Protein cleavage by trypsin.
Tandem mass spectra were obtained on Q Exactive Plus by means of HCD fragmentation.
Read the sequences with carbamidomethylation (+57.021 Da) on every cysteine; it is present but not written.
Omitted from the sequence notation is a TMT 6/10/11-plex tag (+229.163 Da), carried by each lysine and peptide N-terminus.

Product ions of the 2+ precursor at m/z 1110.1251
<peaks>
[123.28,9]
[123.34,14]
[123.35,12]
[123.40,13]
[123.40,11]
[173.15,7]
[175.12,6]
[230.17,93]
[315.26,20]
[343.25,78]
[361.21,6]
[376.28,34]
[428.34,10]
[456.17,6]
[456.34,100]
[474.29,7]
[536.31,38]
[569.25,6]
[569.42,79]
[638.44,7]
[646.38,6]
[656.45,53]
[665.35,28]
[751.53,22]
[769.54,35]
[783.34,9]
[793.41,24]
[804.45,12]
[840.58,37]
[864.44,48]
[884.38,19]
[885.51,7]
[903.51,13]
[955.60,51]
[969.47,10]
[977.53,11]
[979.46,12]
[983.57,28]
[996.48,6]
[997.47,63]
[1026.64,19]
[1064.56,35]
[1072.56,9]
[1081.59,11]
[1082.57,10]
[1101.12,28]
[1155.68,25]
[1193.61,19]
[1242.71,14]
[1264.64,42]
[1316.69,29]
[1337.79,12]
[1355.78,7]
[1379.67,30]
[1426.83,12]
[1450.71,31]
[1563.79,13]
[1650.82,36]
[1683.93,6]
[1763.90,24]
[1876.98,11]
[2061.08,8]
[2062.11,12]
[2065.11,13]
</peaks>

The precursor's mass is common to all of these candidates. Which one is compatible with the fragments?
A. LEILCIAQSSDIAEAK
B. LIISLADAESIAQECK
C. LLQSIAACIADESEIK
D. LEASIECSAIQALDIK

Candidate B.

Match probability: 99%
Marked peaks: 456.34 -> b2 | 230.17 -> cleaved tag | 569.42 -> b3 | 343.25 -> b1 | 656.45 -> b4 | 955.60 -> b7 | 864.44 -> y5 | 1264.64 -> y9 | 536.31 -> y2 | 840.58 -> b6 | 1650.82 -> y13 | 1064.56 -> y7 | 769.54 -> b5 | 376.28 -> y1 | 1450.71 -> y11 | 1379.67 -> y10 | 1101.12 -> p-H2O^2 | 665.35 -> y3 | 1155.68 -> b9 | 793.41 -> y4 | 1763.90 -> y14 | 751.53 -> b5-H2O | 315.26 -> a1 | 1193.61 -> y8 | 1026.64 -> b8 | 1242.71 -> b10 | 1563.79 -> y12 | 1426.83 -> b12 | 1337.79 -> b11-H2O | 977.53 -> y6 | 1876.98 -> y15 | 428.34 -> a2 | 638.44 -> b4-H2O | 1683.93 -> b14